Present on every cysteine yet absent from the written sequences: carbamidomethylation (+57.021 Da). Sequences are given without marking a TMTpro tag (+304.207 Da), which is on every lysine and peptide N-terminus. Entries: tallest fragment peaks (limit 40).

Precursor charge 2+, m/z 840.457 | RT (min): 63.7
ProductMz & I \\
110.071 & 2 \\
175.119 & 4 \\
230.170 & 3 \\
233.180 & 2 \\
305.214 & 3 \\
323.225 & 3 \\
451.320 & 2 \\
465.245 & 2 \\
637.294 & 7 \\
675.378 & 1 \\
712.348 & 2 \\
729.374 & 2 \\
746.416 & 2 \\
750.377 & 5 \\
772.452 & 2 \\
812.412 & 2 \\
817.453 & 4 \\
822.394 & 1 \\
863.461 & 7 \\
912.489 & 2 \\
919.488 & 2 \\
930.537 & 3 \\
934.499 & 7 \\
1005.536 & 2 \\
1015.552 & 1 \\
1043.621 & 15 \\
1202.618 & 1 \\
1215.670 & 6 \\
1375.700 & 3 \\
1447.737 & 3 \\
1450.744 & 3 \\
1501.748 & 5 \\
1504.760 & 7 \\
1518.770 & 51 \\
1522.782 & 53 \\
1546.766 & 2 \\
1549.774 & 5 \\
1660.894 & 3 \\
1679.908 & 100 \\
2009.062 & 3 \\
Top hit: CGDLLAASQVVSR
Reliability: 99%
PTMs: only the fixed ones
Chemical formula: C64[13C]7H123N19[15N]2O23S
Share of listed intensity explained: 51%
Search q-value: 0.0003
Species: Rattus norvegicus
Order not shown by the fragments: G2-D3, S8-S12
Labelled peaks:
175.119  y(1)
305.214  intact tag
465.245  b(1)
637.294  b(3)
675.378  y(6)
746.416  y(7)
750.377  b(4)
817.453  y(8)
863.461  b(5)
930.537  y(9)
934.499  b(6)
1005.536  b(7)
1043.621  y(10)
1202.618  b(9)-H2O
1215.670  y(12)
1679.908  parent

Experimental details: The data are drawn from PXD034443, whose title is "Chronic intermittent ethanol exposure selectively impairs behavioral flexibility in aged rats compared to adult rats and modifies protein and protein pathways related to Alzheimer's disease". The sample is from Rattus norvegicus. Sample details: material: hippocampus; time: aged (70 weeks old at start); tmt mix: ethanol gavage and water gavage rats; fraction: 2. Proteolysis: trypsin. For these measurements the instrument was Q Exactive HF.